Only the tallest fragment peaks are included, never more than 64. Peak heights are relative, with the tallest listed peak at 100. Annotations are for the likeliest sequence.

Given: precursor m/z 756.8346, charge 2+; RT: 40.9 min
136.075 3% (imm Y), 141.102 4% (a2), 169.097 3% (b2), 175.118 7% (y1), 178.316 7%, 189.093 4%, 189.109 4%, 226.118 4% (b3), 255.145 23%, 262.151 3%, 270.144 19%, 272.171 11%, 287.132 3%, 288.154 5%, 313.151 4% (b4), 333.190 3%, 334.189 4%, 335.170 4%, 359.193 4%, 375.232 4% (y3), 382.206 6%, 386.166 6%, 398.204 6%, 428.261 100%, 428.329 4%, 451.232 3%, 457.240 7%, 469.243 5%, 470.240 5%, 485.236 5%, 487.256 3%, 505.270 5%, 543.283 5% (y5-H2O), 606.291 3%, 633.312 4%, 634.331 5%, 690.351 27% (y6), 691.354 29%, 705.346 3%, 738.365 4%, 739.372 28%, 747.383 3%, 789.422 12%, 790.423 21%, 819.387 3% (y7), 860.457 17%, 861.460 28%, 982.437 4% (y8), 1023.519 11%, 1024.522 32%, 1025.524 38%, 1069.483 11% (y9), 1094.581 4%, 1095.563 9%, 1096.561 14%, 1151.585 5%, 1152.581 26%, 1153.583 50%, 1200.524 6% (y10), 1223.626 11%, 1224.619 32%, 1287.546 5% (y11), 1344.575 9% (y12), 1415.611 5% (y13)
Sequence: PAGSMSYEEADSLR, probable
Elemental formula: C62H97N17O25S
Calculated monoisotopic mass: 1511.6562 Da
Precursor error: -1.0 ppm
Backbone bonds with an ion: 10 of 13
Observed mass: 1511.655 Da
Residues the ladder does not order: E9-D11, S12-L13

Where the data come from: The study's record names Yarrowia lipolytica and Rhodotorula toruloides. Experimental condition: strain: IFO0880; material: cells; method: label-free data-dependent acquisition, Orbitrap Fusion Lumos. Proteins were digested with trypsin. MS2 fragmentation method: HCD.